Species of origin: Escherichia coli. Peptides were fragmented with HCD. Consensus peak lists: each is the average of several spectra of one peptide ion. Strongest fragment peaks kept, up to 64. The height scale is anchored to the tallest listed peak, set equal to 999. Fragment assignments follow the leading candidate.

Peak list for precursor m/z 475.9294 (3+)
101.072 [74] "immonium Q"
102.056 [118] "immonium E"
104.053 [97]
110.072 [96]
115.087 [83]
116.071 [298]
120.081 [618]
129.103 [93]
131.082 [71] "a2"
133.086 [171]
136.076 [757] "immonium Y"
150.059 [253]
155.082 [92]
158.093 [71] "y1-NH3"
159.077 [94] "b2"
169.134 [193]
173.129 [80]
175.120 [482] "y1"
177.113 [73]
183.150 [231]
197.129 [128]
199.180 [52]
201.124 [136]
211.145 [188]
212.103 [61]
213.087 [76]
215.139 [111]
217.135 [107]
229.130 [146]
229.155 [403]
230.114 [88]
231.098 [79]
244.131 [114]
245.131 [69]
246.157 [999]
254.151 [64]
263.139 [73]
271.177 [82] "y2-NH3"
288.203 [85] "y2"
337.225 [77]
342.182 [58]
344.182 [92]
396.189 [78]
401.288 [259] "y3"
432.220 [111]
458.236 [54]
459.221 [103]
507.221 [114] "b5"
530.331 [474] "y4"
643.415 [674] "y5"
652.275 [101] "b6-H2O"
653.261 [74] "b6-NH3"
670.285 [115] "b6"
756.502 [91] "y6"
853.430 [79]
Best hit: TGYGQYLLELLR 99%
Bonds covered: 8 of 11; Organism: Escherichia coli; Order not shown by the fragments: T1-G2, Y3-Q5